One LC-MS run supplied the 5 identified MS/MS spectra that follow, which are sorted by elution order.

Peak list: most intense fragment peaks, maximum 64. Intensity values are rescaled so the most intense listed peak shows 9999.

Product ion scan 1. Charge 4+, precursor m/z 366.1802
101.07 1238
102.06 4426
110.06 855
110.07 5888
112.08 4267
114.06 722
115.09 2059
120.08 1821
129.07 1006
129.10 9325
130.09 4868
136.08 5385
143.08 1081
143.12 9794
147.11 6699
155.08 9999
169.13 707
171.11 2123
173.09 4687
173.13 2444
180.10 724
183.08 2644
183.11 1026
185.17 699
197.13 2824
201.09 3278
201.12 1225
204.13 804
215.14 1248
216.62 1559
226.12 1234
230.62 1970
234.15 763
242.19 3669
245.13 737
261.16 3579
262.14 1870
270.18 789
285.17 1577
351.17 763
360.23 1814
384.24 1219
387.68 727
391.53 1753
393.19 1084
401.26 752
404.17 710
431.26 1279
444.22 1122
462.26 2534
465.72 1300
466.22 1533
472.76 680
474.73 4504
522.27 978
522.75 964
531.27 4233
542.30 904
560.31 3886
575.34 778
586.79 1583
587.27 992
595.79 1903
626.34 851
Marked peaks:
mz,ion
147.11,y1+
393.19,y6++
474.73,y7++
531.27,y8++
595.79,y9++
201.09,b2+
129.10,y1-H2O+
130.09,y1-NH3+
466.22,y7-NH3++
522.75,y8-NH3++
586.79,y9-H2O++
587.27,y9-NH3++
183.08,b2-H2O+
444.22,b8-NH3++
102.06,a1+
173.09,a2+
110.07,Imm-H
136.08,Imm-Y
Best candidate: EAAEIYRANC(cam)HK
Probability correct: 99%
Competing matches: none close
Calculated monoisotopic mass: 1460.6830 Da

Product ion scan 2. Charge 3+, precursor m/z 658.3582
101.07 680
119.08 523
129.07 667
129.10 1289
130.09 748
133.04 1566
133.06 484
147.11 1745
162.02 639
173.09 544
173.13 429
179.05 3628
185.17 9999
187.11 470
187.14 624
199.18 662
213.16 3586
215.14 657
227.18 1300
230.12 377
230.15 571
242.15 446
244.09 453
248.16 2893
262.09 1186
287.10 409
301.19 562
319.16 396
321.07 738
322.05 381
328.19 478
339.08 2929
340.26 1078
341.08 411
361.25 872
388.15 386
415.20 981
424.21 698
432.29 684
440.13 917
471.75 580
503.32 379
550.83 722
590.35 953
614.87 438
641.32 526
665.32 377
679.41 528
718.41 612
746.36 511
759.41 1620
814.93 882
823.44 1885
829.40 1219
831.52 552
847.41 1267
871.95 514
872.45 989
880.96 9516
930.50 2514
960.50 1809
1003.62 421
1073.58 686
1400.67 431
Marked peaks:
mz,ion
147.11,y1+
248.16,y2+
361.25,y3+
432.29,y4+
503.32,y5+
590.35,y6+
718.41,y7+
614.87,y11++
759.41,y13++
823.44,y14++
880.96,y15++
930.50,y16++
213.16,b2+
328.19,b3+
129.10,y1-H2O+
130.09,y1-NH3+
230.15,y2-H2O+
814.93,y14-NH3++
871.95,y15-H2O++
872.45,y15-NH3++
185.17,a2+
187.14,int. IT-CO
215.14,int. IT
230.12,int. SAA
242.15,int. LQ
244.09,int. DQ
101.07,Imm-Q
133.04,Imm-C(cam)
Best candidate: IVDQC(cam)ERLQLQSAAITK
Probability correct: 99%
Competing matches: none close
Calculated monoisotopic mass: 1972.0412 Da

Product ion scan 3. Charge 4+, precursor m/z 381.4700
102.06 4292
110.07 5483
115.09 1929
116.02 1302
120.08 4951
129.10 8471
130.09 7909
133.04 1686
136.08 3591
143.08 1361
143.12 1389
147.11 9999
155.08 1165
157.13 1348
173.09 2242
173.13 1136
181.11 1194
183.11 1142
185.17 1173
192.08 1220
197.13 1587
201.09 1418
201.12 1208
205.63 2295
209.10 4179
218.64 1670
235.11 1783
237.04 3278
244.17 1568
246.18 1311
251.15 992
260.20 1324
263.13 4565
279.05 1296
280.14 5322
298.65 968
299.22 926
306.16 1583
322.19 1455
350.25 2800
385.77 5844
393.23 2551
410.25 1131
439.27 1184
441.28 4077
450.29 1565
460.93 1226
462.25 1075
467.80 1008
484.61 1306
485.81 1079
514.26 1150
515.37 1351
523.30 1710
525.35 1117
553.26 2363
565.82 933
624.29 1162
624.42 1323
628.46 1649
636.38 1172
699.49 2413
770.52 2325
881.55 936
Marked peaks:
mz,ion
147.11,y1+
246.18,y2+
515.37,y4+
628.46,y5+
699.49,y6+
350.25,y6++
770.52,y7+
385.77,y7++
450.29,y8++
485.81,y9++
565.82,y10++
460.93,y12+++
484.61,y13+++
143.08,b2+
280.14,b3+
393.23,b4+
553.26,b5+
624.29,b6+
129.10,y1-H2O+
130.09,y1-NH3+
881.55,y8-H2O+
441.28,y8-H2O++
115.09,a2+
173.09,int. AE-CO
181.11,int. AH-CO
201.09,int. AE
209.10,int. AH
251.15,int. HL
322.19,int. AHL
102.06,Imm-E
110.07,Imm-H
133.04,Imm-C(cam)
Best candidate: AAHLC(cam)AEAALRLVK
Probability correct: 99%
Competing matches: none close
Calculated monoisotopic mass: 1521.8450 Da

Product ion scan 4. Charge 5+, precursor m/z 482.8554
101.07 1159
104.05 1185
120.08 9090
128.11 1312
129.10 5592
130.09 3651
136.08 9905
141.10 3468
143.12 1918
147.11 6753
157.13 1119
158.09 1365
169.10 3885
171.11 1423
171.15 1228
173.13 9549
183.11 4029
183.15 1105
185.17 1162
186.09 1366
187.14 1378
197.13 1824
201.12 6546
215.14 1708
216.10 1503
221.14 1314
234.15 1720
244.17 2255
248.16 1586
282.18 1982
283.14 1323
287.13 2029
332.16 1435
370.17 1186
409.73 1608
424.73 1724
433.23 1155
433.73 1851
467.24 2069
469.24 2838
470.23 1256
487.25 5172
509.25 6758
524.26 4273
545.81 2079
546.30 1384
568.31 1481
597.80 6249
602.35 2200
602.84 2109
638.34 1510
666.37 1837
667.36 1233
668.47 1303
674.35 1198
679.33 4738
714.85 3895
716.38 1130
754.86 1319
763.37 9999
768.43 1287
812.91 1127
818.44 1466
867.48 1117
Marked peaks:
mz,ion
147.11,y1+
248.16,y2+
818.44,y7+
409.73,y7++
467.24,y8++
524.26,y9++
597.80,y10++
679.33,y11++
714.85,y12++
763.37,y13++
509.25,y13+++
812.91,y14++
201.12,b2+
487.25,b5+
129.10,y1-H2O+
130.09,y1-NH3+
754.86,y13-NH3++
183.11,b2-H2O+
469.24,b5-H2O+
568.31,b6-H2O+
768.43,b8-H2O+
173.13,a2+
141.10,int. PA-CO
143.12,int. AV-CO
158.09,int. NA-CO
169.10,int. PA
171.11,int. AV
186.09,int. NA
197.13,int. VP
216.10,int. TN
287.13,int. TNA
332.16,int. PAY
101.07,Imm-Q
120.08,Imm-F
136.08,Imm-Y
Best candidate: TVTNAVVTVPAYFNDSQRQATK
Probability correct: 99%
Competing matches: none close
Calculated monoisotopic mass: 2409.2288 Da

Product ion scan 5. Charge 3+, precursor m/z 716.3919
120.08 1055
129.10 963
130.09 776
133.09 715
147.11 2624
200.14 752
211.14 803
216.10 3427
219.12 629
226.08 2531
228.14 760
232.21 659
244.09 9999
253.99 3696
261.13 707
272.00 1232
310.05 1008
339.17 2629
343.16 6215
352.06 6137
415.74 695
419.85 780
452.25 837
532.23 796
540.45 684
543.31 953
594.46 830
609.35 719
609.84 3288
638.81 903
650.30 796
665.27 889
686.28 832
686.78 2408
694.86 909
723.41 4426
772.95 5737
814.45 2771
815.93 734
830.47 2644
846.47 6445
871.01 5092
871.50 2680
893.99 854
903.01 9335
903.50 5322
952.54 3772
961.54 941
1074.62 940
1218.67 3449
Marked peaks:
mz,ion
147.11,y1+
961.54,y10+
1074.62,y11+
1218.67,y13+
609.84,y13++
723.41,y15++
772.95,y16++
846.47,y17++
903.01,y18++
952.54,y19++
244.09,b2+
343.16,b3+
129.10,y1-H2O+
130.09,y1-NH3+
871.01,y18-CH4SO++
893.99,y18-H2O++
226.08,b2-H2O+
216.10,a2+
200.14,int. NI-CO
228.14,int. NI
261.13,int. LM(ox)
Best candidate: NEVLM(ox)VNIGSLSTGGRVSAVK
Probability correct: 90%
Competing matches: none close
Calculated monoisotopic mass: 2146.1416 Da

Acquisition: Sampled organism(s): Homo sapiens. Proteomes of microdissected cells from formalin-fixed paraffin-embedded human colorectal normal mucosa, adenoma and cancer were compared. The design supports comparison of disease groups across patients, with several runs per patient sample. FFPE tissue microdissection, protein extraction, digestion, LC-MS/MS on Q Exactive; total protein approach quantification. Experimental condition: material: colorectal tissue, microdissected cells (FFPE); clinical group: cancer. Protein digestion was performed with trypsin. MS2 fragmentation method: HCD.